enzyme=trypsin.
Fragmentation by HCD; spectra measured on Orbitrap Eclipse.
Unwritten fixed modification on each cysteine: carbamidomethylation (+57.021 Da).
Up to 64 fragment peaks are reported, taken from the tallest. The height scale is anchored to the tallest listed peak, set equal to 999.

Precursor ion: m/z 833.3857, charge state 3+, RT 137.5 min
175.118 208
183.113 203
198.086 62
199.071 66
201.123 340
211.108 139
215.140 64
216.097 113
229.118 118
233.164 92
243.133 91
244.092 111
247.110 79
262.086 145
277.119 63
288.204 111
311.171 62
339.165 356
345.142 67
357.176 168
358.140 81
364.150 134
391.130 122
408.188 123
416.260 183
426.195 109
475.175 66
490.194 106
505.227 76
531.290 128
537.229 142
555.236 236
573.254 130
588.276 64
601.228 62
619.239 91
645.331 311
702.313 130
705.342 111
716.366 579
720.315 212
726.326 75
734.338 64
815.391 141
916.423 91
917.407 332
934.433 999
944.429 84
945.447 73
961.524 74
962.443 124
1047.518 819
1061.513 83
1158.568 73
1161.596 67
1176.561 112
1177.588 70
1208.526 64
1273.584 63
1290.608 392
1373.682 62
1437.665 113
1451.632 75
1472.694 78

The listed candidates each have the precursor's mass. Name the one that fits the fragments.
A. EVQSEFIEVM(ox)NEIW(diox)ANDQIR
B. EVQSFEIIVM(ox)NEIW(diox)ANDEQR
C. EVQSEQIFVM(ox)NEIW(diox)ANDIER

A

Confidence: 90%
Fragment matches: y1 = 175.118; int(QS-H2O) = 198.086; a2 = 201.123; b2-H2O = 211.108; int(IE-CO) = 215.140; int(QS) = 216.097; b2 = 229.118; int(IE) = 243.133; int(NE) = 244.092; int(VM(ox)) = 247.110; int(M(ox)N) = 262.086; int(EF) = 277.119; y2 = 288.204; b3-H2O = 339.165; int(QSE) = 345.142; b3 = 357.176; int(SEF) = 364.150; int(M(ox)NE) = 391.130; y3 = 416.260; b4-H2O = 426.195; int(EVM(ox)N) = 490.194; y4 = 531.290; b5-H2O = 555.236; b5 = 573.254; y5 = 645.331; b6-H2O = 702.313; y6 = 716.366; b6 = 720.315; b7-H2O = 815.391; y7-H2O = 916.423; y7-NH3 = 917.407; y7 = 934.433; b8-H2O = 944.429; b8 = 962.443; y8 = 1047.518; b9 = 1061.513; y9 = 1176.561; y10-NH3 = 1273.584; y10 = 1290.608; b12 = 1451.632